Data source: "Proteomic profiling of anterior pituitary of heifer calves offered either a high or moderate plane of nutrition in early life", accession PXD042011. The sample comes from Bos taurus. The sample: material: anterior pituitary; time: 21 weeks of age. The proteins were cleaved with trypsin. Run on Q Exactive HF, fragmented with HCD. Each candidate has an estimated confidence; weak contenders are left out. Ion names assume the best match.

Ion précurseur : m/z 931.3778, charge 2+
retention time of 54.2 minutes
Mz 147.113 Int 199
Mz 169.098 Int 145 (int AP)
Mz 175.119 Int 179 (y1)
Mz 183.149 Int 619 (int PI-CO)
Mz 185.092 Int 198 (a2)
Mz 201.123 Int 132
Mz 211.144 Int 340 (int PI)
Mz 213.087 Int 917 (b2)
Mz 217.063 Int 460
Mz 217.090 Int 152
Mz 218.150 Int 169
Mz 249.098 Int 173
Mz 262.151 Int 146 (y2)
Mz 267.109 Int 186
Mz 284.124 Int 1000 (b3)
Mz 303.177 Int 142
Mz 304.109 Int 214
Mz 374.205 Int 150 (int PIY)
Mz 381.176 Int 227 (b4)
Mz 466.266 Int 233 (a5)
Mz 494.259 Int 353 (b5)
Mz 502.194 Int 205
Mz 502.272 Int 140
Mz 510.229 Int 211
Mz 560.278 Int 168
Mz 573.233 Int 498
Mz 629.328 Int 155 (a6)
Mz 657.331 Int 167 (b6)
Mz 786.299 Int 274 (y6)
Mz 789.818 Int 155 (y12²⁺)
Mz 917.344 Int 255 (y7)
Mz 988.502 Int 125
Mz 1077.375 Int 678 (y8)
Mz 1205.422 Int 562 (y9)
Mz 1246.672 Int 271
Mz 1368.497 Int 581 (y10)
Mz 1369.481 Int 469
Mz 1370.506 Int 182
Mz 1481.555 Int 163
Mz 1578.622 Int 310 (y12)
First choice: PDAPIYQC[+57.0215]MGC[+57.0215]C[+57.0215]FSR
Conf.: confident, 99%
Also possible: none found
Modified residues: carbamidomethylation on C8, carbamidomethylation on C11 and carbamidomethylation on C12
Molecular formula: C77H116N22O24S4
Cleavages seen: 10 of 14
Protein's organism: Bos taurus